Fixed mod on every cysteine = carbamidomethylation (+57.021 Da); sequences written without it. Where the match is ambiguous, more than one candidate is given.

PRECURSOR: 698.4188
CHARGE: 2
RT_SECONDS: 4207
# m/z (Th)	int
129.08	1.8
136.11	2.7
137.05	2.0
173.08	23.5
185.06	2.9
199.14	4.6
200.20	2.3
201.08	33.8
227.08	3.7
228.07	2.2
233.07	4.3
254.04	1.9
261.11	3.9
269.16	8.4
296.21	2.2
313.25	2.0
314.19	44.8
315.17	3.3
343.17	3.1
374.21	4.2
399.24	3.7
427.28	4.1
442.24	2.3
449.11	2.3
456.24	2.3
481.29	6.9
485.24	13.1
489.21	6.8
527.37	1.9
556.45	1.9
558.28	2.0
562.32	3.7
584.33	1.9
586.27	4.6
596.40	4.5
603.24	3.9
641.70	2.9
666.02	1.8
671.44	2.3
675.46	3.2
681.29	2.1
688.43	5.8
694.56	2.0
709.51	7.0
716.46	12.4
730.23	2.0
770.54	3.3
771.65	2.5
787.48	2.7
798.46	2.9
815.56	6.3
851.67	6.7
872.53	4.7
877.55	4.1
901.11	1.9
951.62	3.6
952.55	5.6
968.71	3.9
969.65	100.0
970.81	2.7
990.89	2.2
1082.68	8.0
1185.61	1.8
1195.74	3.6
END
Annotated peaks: Imm-Y at 136.11 | a2 at 173.08 | b2 at 201.08 | b3-H2O at 296.21 | b3 at 314.19 | a4 at 399.24 | b4 at 427.28 | y4 at 481.29 | y8 2+ at 485.24 | y5 at 596.40 | y6 at 709.51 | y7 at 872.53 | y8-H2O at 951.62 | y8-NH3 at 952.55 | y8 at 969.65 | y8 iso1 at 970.81 | y9 at 1082.68 | y10 at 1195.74
First choice: SLLIPYLDNLVK[Label:13C(6)15N(2)] (99%)
Formula: C60[13C]6H110N12[15N]2O18
Error: -2.4 ppm
Explained intensity: 64%
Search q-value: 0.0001
Protein match: Importin-5 (IPO5, O00410)
Location: 476-487
Order not fixed by the main ion series: S1-L2, N9-K12

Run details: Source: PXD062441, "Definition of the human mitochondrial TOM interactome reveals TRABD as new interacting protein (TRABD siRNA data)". organism=Homo sapiens. Conditions of this sample: strain: HEK293 Flp-In T-REx; material: whole cell lysate; medium: SILAC DMEM high glucose with 10% dialyzed FBS; time: 72 h after siRNA transfection; silac mix: TRABD siRNA versus non-targeting siRNA. The sample was digested using trypsin. Acquired on Orbitrap Ascend with HCD. Fragment tolerance: 0.5 m/z.